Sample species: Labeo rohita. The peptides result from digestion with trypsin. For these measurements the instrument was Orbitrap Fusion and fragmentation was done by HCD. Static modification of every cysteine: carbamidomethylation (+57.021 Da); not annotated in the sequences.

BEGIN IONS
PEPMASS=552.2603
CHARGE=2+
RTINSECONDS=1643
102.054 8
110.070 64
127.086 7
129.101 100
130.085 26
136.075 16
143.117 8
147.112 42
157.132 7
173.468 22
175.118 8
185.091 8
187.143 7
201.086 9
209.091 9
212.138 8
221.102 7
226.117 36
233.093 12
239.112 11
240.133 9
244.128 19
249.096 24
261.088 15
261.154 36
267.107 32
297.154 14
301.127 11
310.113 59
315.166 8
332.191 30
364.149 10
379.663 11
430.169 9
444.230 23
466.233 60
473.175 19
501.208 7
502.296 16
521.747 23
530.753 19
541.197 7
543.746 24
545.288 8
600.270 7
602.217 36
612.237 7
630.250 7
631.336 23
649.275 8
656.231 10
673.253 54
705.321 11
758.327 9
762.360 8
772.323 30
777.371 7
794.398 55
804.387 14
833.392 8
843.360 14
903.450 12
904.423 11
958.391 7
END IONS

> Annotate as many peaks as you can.
147.112 (y1), 261.154 (y2), 332.191 (y3), 502.296 (y5), 631.336 (y6), 794.398 (y7), 466.233 (y8++), 310.113 (b2), 473.175 (b3), 602.217 (b4), 673.253 (b5), 772.323 (b6), 843.360 (b7), 129.101 (y1-H2O), 130.085 (y1-NH3), 244.128 (y2-NH3), 315.166 (y3-NH3), 777.371 (y7-NH3), 543.746 (p-NH3++), 201.086 (EA internal), 301.127 (HY internal), 364.149 (YEA internal), 430.169 (HYE internal), 501.208 (HYEA internal), 102.054 (imm. E), 110.070 (imm. H), 136.075 (imm. Y)

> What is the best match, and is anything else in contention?
[+43.0058]-EHYEAVANK
Confidence in the match: highly likely

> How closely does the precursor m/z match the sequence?
m/z calculated: 552.2594. Resulting error: +1.5 ppm.

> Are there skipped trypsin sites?
No.